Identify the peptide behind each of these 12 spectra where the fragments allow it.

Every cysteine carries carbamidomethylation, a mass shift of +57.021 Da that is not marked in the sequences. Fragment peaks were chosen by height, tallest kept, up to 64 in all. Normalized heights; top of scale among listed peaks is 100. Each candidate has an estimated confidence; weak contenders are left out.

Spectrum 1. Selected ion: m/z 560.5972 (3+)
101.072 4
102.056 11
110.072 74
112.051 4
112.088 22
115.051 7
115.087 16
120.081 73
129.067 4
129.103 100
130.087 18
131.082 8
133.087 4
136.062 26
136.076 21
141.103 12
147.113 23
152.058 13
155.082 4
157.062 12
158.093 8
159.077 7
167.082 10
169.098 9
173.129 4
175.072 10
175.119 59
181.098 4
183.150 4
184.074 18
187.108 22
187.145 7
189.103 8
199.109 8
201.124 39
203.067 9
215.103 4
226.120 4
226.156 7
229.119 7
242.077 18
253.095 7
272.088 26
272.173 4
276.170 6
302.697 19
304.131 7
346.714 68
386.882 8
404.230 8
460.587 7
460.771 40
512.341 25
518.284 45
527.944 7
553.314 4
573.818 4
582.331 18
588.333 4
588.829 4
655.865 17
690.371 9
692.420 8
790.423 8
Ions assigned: 175.119 [y1], 692.420 [y5], 346.714 [y5^2], 404.230 [y6^2], 460.771 [y7^2], 518.284 [y8^2], 582.331 [y9^2], 655.865 [y10^2], 203.067 [b2], 158.093 [y1-NH3], 790.423 [y6-NH3], 573.818 [y9-NH3^2], 690.371 [y11-H3PO4^2], 272.088 [b3-H3PO4], 175.072 [a2], 527.944 [p-H3PO4^3], 112.088 [R-NH3 immonium], 120.081 [F immonium]
Match: SDS[+79.9663]FKDIDFTLRR
Probability: 95%
Precursor error: -1.1 ppm | Taxon: Neurospora crassa | Precursor neutral mass: 1678.770 Da

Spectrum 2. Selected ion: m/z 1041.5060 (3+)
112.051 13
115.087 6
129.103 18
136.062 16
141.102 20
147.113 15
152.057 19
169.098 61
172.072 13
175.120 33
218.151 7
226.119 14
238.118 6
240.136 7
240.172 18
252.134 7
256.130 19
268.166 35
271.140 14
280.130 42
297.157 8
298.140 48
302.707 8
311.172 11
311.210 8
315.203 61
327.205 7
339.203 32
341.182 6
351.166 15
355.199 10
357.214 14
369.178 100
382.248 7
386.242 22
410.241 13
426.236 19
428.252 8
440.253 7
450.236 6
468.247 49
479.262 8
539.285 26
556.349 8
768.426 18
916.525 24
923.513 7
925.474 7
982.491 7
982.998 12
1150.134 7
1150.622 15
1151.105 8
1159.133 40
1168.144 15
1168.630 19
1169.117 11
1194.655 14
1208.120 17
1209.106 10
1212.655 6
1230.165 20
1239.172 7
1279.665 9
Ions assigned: 175.120 [y1], 410.241 [y8^2], 916.525 [y9], 298.140 [b3], 369.178 [b4], 468.247 [b5], 539.285 [b6], 1208.120 [y23-H3PO4^2], 280.130 [b3-H2O], 351.166 [b4-H2O], 450.236 [b5-H2O], 341.182 [a4], 440.253 [a5], 238.118 [internal SPA-H2O], 240.136 [internal AAP], 256.130 [internal SPA], 268.166 [internal PAV], 271.140 [internal NGV], 297.157 [internal APQ], 339.203 [internal PAVA], 355.199 [internal SPAV]
Match: [+42.0106]-ASPAVAAPQANGVTTLS[+79.9663]RPQS[+79.9663]PASVTSAKR
Probability: 45%
Other possibilities: [+42.0106]-ASPAVAAPQANGVTT[+79.9663]LSRPQS[+79.9663]PASVTSAKR (confidence 15%); [+42.0106]-ASPAVAAPQANGVT[+79.9663]TLSRPQS[+79.9663]PASVTSAKR (confidence 10%)
These differ only in where the modification sits.
Precursor neutral mass: 3121.496 Da

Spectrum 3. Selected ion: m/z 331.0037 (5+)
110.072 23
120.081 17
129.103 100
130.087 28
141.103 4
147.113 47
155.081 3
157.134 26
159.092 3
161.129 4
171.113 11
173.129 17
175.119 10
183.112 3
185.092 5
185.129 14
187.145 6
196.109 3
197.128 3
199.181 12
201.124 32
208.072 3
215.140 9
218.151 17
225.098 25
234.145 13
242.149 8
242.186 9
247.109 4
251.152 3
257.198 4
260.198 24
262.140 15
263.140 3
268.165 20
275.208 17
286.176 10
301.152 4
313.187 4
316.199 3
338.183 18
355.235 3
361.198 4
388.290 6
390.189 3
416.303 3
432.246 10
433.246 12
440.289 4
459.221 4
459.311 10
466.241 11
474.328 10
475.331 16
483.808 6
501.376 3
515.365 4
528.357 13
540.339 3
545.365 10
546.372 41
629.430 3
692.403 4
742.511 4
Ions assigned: 147.113 [y1], 275.208 [y2], 388.290 [y3], 501.376 [y4], 629.430 [y5], 742.511 [y6], 440.289 [y7^2], 483.808 [y8^2], 242.186 [b2], 129.103 [y1-H2O], 130.087 [y1-NH3], 257.198 [y2-H2O], 141.103 [b3-H2O^2], 110.072 [H immonium]
Match: LKGSADLSHIQIIKK
Probability: 99%
Precursor error: -0.4 ppm | Taxon: Neurospora crassa | Precursor neutral mass: 1649.982 Da

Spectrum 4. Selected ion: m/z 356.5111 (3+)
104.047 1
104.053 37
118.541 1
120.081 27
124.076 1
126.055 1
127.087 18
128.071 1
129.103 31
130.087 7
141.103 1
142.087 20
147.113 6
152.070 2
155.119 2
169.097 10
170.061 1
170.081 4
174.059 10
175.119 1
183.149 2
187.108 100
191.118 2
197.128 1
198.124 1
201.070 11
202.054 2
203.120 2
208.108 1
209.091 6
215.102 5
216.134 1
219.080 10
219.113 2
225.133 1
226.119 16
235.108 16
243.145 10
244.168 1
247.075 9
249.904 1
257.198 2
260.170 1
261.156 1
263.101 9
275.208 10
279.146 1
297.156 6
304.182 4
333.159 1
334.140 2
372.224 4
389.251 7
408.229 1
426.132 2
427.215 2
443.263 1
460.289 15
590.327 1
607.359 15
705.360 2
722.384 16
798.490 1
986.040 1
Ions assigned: 147.113 [y1], 275.208 [y2], 389.251 [y3], 460.289 [y4], 607.359 [y5], 304.182 [y5^2], 722.384 [y6], 427.215 [y7^2], 215.102 [b2], 129.103 [y1-H2O], 130.087 [y1-NH3], 257.198 [y2-H2O], 372.224 [y3-NH3], 443.263 [y4-NH3], 590.327 [y5-NH3], 705.360 [y6-NH3], 187.108 [a2], 191.118 [internal FA-CO], 219.080 [internal MD-CO], 219.113 [internal FA], 235.108 [internal DF-CO], 243.145 [internal NK], 247.075 [internal MD], 263.101 [internal DF], 333.159 [internal FAN], 334.140 [internal DFA], 104.053 [M immonium], 120.081 [F immonium]
Match: DVMDFANKK
Probability: 99%
Precursor error: -0.2 ppm | Taxon: Neurospora crassa | Precursor neutral mass: 1066.511 Da

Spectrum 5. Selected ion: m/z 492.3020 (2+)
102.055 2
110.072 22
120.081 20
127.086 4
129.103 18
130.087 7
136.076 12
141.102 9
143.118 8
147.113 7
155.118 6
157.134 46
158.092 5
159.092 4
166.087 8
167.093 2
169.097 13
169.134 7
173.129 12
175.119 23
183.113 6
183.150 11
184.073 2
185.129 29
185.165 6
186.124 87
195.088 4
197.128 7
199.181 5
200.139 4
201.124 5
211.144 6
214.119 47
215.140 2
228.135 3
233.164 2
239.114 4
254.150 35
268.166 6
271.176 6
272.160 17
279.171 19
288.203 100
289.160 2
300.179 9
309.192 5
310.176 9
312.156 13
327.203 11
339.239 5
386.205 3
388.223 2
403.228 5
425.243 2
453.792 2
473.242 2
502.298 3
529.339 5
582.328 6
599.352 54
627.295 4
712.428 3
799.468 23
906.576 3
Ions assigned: 175.119 [y1], 288.203 [y2], 403.228 [y3], 502.298 [y4], 599.352 [y5], 300.179 [y5^2], 712.428 [y6], 799.468 [y7], 185.129 [b2], 272.160 [b3], 158.092 [y1-NH3], 271.176 [y2-NH3], 386.205 [y3-NH3], 582.328 [y5-NH3], 254.150 [b3-H2O], 157.134 [a2], 169.134 [internal PV-CO], 173.129 [internal LS-CO], 183.113 [internal LS-H2O], 183.150 [internal IP-CO], 197.128 [internal PV], 201.124 [internal LS], 211.144 [internal IP], 312.156 [internal PVD]
Match: ALSIPVDIR
Probability: 90%
Precursor error: +8.4 ppm | Taxon: Neurospora crassa | Precursor neutral mass: 982.589 Da

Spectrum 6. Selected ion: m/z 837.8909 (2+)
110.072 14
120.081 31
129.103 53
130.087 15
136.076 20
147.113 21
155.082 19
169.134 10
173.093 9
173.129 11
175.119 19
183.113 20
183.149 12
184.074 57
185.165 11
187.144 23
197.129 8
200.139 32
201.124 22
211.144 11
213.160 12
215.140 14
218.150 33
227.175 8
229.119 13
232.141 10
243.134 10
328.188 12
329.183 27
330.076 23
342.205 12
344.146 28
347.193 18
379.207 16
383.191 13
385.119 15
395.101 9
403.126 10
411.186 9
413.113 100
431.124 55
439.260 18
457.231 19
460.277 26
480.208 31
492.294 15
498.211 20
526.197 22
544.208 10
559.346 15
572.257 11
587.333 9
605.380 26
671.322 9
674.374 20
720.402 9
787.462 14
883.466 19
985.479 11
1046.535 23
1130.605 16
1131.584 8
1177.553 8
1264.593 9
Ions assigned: 175.119 [y1], 232.141 [y2], 379.207 [y3], 492.294 [y4], 605.380 [y5], 720.402 [y6], 883.466 [y7], 1046.535 [y8], 1177.553 [y9], 1264.593 [y10], 411.186 [b4], 498.211 [b5], 480.208 [b5-H2O], 383.191 [a4], 120.081 [F immonium], 136.076 [Y immonium]
Match: [-17.0265]-QDALSMYYDIIFGR
Probability: 99%
Precursor error: -5.2 ppm | Taxon: Neurospora crassa | Precursor neutral mass: 1673.767 Da

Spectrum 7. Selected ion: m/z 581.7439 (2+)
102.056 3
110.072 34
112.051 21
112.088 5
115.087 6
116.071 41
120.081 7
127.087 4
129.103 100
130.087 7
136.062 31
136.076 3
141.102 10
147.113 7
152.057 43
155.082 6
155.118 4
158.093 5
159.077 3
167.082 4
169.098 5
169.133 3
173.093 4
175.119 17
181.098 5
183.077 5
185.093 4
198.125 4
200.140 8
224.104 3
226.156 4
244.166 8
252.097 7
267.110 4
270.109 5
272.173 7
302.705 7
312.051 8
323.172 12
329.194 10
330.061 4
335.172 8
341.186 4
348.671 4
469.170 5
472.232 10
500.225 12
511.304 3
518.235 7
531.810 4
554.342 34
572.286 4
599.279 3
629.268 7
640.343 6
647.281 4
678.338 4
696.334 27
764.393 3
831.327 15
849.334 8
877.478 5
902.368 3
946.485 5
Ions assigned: 175.119 [y1], 599.279 [y5], 696.334 [y6], 348.671 [y6^2], 158.093 [y1-NH3], 183.077 [b2-H2O], 270.109 [b3-H3PO4], 102.056 [a1], 173.093 [a2], 112.088 [R-NH3 immonium], 136.076 [Y immonium]
Match: EAS[+79.9663]VPSSYSR
Probability: 90%
Precursor error: +2.5 ppm | Taxon: Neurospora crassa | Precursor neutral mass: 1161.473 Da

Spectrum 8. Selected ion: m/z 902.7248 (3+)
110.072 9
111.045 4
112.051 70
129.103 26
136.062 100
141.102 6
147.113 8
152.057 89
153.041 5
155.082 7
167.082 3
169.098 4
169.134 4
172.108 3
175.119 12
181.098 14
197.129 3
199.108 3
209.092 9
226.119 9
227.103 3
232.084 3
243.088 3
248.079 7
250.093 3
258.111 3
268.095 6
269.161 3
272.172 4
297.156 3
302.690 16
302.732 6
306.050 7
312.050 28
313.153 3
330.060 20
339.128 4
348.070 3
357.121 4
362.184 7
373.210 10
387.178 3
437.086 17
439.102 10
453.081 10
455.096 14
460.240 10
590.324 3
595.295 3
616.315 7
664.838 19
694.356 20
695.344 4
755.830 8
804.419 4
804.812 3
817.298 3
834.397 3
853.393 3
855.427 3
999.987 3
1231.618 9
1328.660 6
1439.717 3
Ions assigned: 175.119 [y1], 590.324 [y5], 834.397 [y7], 169.098 [b2], 226.119 [b3], 297.156 [b4], 141.102 [a2], 269.161 [a4]
Match: APGASKPVEVKDES[+79.9663]TS[+79.9663]EDETSNLR
Probability: 25%
Other possibilities: APGASKPVEVKDEST[+79.9663]S[+79.9663]EDETSNLR (confidence 15%); APGASKPVEVKDES[+79.9663]T[+79.9663]SEDETSNLR (confidence 15%); APGAS[+79.9663]KPVEVKDESTS[+79.9663]EDETSNLR (confidence 15%)
These differ only in where the modification sits.
Precursor neutral mass: 2705.153 Da

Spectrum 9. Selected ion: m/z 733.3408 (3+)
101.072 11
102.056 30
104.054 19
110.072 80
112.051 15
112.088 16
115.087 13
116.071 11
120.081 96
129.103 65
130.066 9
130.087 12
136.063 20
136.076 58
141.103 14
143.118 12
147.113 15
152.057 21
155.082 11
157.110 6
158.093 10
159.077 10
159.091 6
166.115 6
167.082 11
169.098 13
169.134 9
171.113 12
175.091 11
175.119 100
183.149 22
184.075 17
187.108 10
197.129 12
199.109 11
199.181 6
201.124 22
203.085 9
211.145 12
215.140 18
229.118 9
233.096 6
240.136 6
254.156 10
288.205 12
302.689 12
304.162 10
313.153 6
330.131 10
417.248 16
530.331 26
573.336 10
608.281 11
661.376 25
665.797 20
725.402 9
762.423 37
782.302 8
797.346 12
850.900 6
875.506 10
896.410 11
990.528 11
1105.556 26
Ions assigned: 175.119 [y1], 304.162 [y2], 417.248 [y3], 530.331 [y4], 661.376 [y5], 762.423 [y6], 875.506 [y7], 990.528 [y8], 1105.556 [y9], 157.110 [y1-H2O], 158.093 [y1-NH3], 797.346 [b9-H3PO4], 896.410 [b10-H3PO4], 330.131 [internal VDD], 102.056 [E immonium], 104.054 [M immonium], 112.088 [R-NH3 immonium]
Match: DGSVS[+79.9663]PTGNVVDDLTMLLER
Probability: 80%
Other possibilities: DGS[+79.9663]VSPTGNVVDDLTMLLER (confidence 15%)
These differ only in where the modification sits.
Taxon: Neurospora crassa | Precursor neutral mass: 2197.001 Da

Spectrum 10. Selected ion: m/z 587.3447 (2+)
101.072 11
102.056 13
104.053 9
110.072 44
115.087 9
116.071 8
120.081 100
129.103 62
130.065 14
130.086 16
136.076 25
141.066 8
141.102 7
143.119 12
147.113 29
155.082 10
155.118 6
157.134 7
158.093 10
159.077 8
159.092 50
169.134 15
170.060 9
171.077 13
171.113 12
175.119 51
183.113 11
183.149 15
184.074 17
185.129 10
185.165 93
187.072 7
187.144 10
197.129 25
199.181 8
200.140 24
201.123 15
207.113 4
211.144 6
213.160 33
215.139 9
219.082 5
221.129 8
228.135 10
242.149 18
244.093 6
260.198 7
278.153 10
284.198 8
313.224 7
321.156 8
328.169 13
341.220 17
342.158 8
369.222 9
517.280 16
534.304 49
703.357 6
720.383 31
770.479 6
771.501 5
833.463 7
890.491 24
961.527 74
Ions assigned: 175.119 [y1], 534.304 [y4], 720.383 [y5], 833.463 [y6], 890.491 [y7], 961.527 [y8], 213.160 [b2], 284.198 [b3], 341.220 [b4], 158.093 [y1-NH3], 321.156 [y2-NH3], 517.280 [y4-NH3], 703.357 [y5-NH3], 185.165 [a2], 313.224 [a4], 143.119 [internal GL-CO], 157.134 [internal IA-CO], 169.134 [internal PV-CO], 171.113 [internal GL], 185.129 [internal IA], 197.129 [internal PV], 242.149 [internal IAG], 136.076 [Y immonium], 159.092 [W immonium]
Match: VIAGLWPVYR
Probability: 99%
Precursor error: +3.6 ppm | Taxon: Neurospora crassa | Precursor neutral mass: 1172.675 Da

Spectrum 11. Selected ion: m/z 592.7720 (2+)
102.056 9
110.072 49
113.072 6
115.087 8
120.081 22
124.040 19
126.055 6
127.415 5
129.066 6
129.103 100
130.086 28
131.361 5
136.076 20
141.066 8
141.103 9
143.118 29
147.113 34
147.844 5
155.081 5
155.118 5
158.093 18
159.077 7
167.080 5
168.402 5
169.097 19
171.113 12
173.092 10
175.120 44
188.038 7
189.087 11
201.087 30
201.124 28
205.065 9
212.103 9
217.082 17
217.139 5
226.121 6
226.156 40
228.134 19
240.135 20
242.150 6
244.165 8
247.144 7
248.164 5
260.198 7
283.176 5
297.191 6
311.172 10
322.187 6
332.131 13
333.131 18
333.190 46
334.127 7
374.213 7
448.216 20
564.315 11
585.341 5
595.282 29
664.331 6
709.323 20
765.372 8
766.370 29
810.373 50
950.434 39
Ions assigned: 175.120 [y1], 333.190 [y3], 448.216 [y4], 595.282 [y5], 709.323 [y6], 810.373 [y7], 171.113 [b2], 228.134 [b3], 158.093 [y1-NH3], 950.434 [y9-CH4SO], 311.172 [b4-CH4SO], 143.118 [a2], 120.081 [F immonium]
Match: VAGM[+15.9949]TNFDSAR
Probability: 99%
Precursor error: +0.2 ppm | Taxon: Neurospora crassa | Precursor neutral mass: 1183.529 Da

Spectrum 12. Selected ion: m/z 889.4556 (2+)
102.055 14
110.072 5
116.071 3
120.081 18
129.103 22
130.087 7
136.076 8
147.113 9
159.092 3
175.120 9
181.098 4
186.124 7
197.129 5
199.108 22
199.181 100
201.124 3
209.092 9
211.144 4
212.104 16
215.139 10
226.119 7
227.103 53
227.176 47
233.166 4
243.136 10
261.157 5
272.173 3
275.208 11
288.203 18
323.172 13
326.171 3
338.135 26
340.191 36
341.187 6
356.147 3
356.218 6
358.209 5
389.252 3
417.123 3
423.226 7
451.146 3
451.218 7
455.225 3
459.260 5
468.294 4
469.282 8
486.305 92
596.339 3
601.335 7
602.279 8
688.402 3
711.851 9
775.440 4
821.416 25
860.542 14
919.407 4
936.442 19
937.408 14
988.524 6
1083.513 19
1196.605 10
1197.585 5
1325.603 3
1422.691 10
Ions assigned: 147.113 [y1], 275.208 [y2], 389.252 [y3], 486.305 [y4], 601.335 [y5], 821.416 [y7], 936.442 [y8], 1083.513 [y9], 1196.605 [y10], 1422.691 [y12], 711.851 [y12^2], 227.176 [b2], 356.218 [b3], 129.103 [y1-H2O], 130.087 [y1-NH3], 468.294 [y4-H2O], 469.282 [y4-NH3], 199.181 [a2], 199.108 [internal EP-CO], 209.092 [internal EP-H2O], 212.104 [internal PN], 215.139 [internal IE-CO], 227.103 [internal EP], 243.136 [internal IE], 338.135 [internal EPE-H2O], 356.147 [internal EPE], 451.146 [internal DGYD], 455.225 [internal DPNK], 602.279 [internal PELFD], 102.055 [E immonium], 120.081 [F immonium], 136.076 [Y immonium]
Match: LIEPELFDGYDPNKK
Probability: 99%
Precursor error: +1.8 ppm | Taxon: Neurospora crassa | Precursor neutral mass: 1776.897 Da

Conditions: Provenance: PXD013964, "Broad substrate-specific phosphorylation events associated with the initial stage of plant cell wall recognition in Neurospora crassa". Origin (species): Neurospora crassa. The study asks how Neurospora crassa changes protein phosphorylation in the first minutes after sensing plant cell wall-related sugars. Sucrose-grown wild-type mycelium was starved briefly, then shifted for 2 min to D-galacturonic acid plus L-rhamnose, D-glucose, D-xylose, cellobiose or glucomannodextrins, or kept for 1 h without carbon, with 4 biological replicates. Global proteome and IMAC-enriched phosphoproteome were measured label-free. Mycelia lysed, reduced, alkylated, trypsin digested, C18 desalted; 200 µg peptides enriched for phosphopeptides by Fe3+-NTA IMAC; label-free LC-MS/MS on Q Exactive (HF) for global and phospho-proteome. Digestion enzyme: trypsin.